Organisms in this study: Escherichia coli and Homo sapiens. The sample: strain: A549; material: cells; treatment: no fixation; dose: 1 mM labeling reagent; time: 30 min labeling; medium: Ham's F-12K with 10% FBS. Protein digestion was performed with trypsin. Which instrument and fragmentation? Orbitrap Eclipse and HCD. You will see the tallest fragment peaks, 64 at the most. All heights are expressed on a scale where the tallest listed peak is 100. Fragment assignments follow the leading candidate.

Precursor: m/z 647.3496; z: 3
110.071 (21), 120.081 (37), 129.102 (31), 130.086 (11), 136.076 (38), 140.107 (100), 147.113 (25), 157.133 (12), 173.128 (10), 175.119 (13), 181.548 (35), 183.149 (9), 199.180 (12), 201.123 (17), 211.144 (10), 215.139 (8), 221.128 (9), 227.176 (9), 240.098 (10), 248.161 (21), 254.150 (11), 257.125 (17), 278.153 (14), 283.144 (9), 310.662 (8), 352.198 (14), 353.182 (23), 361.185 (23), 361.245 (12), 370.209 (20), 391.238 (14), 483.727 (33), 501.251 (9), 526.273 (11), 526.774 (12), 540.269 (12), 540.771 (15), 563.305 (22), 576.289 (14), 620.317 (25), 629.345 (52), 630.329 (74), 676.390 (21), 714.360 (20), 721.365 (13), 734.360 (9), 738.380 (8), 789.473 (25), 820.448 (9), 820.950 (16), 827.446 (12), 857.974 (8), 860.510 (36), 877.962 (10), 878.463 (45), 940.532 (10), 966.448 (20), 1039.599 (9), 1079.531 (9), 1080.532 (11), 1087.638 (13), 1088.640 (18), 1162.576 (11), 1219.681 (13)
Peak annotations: 147.113 -> y1; 248.161 -> y2; 361.245 -> y3; 563.305 -> y5; 676.390 -> y6; 789.473 -> y7; 860.510 -> y8; 1087.638 -> y10; 820.448 -> y16^2; 1080.532 -> b10; 540.771 -> b10^2; 576.289 -> b11^2; 129.102 -> y1-H2O; 130.086 -> y1-NH3; 283.144 -> b2-H2O; 110.071 -> imm(H); 820.950 -> y16^2 M+1; 1088.640 -> y10 M+1
Proposed peptide: K[Carboxymethyl]NGGLGHMNIALLSDLTK, low, 60%